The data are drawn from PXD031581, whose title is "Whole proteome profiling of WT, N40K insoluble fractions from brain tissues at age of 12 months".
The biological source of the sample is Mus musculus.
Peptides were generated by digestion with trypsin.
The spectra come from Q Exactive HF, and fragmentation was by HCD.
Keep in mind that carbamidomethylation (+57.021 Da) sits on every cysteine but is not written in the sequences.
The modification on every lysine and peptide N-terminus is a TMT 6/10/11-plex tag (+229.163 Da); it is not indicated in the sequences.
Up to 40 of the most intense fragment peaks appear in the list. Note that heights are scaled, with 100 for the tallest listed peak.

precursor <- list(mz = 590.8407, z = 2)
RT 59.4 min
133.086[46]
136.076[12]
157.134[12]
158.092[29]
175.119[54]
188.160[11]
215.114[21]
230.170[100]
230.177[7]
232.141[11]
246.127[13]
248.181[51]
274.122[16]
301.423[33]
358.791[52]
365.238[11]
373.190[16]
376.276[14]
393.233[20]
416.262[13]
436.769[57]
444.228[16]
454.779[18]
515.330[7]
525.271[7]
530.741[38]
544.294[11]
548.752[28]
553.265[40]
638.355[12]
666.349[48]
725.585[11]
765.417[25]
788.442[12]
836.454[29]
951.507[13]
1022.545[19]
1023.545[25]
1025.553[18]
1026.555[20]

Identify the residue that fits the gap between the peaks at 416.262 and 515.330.
The spacing comes out at 99.068. That corresponds to valine (V), residue mass 99.068.

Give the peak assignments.
y1	175.119
y2	232.141
y4	416.262
y5	515.330
y7	788.442
b1	393.233
b2	553.265
b3	666.349
b4	765.417
b5	836.454
y1-NH3	158.092
y2-NH3	215.114
a1	365.238
a2	525.271
a3	638.355
CLV internal	373.190
CLVA internal	444.228
imm(Y)	136.076
whole tag	230.170

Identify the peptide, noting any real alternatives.
YCLVAIGR
Confidence: 0.99